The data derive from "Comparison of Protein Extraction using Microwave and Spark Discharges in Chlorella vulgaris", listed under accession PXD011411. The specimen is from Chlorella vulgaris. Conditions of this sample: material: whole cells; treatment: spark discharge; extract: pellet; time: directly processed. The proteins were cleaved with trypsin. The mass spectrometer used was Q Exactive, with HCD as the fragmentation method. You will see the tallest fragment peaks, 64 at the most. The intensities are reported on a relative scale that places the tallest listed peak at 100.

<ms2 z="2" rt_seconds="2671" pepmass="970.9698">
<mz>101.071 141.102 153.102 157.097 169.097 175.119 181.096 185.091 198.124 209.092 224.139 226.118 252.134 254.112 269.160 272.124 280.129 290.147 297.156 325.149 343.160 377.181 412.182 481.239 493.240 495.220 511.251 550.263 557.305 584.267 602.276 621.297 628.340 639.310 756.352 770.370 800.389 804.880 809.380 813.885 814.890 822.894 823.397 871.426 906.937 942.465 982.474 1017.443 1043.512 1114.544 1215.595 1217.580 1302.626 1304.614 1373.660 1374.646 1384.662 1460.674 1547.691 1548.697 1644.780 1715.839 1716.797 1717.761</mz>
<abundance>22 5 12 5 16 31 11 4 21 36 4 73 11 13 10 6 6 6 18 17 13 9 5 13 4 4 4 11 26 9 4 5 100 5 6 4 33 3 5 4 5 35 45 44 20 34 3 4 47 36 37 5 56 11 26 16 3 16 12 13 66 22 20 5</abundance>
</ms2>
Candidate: [Carbamidomethyl]-APAPSSASTATAAGDAPAVDR (0.80)
Neutral mass: 1939.925 Da
Fragment matches:
y6: 628.34
b2: 226.12
y18: 1644.78
y14: 1302.63
y11: 1043.51
y18++ isotope: 823.40
y9: 871.43
y13: 1215.60
y12: 1114.54
y18++: 822.89
y10: 942.47
y8: 800.39
y1: 175.12
y5: 557.31
y15: 1373.66
a1: 101.07
a2: 198.12
y20++: 906.94
b3: 297.16
int. PA: 169.10
int. PSS-H2O: 254.11
int. APSS: 343.16
b5: 481.24
b6-H2O: 550.26
a3: 269.16
y2: 290.15
int. PSS: 272.12
int. PA-CO: 141.10
b7-H2O: 621.30
b9-H2O: 809.38
int. PS-CO: 157.10
b7: 639.31
y18-H2O++: 813.89
int. PS: 185.09
int. PAPSSA: 511.25